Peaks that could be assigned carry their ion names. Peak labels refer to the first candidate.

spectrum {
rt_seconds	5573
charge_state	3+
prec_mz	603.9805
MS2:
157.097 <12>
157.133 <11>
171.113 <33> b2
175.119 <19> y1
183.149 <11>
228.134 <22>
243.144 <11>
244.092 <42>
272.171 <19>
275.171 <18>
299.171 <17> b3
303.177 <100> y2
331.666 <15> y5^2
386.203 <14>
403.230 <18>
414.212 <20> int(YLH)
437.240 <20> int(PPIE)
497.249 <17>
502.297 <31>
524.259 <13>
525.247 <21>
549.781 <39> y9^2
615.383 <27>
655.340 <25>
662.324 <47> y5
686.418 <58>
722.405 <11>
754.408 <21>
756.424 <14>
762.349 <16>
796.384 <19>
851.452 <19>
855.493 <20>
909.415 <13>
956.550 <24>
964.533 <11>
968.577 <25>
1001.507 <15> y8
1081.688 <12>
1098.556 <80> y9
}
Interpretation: AVQYLHPPIEPFDQR, probability 99%
PTMs: none
Elemental formula: C84H124N22O23
Theoretical neutral mass: 1808.9210 Da
Mass error: -0.7 ppm
Cleavages seen: 7 of 14
Stretches of unproven order: A1-V2, Y4-H6, P8-E10, P11-D13
Apparently also in the isolation window: AAVQEGVVVGGGVALVQAGK [z=3] - 275.17 is y3, 403.23 is y4, 502.30 is y5, 615.38 is y6, 655.34 is b7, 686.42 is y7, 754.41 is b8, 956.55 is y11

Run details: Species in the dataset: Alteromonas macleodii and Ruegeria pomeroyi DSS-3. The sample: strain: DSS-3; material: cells; medium: acetate. Enzymatic digestion was performed using trypsin. Data were collected on Orbitrap Fusion.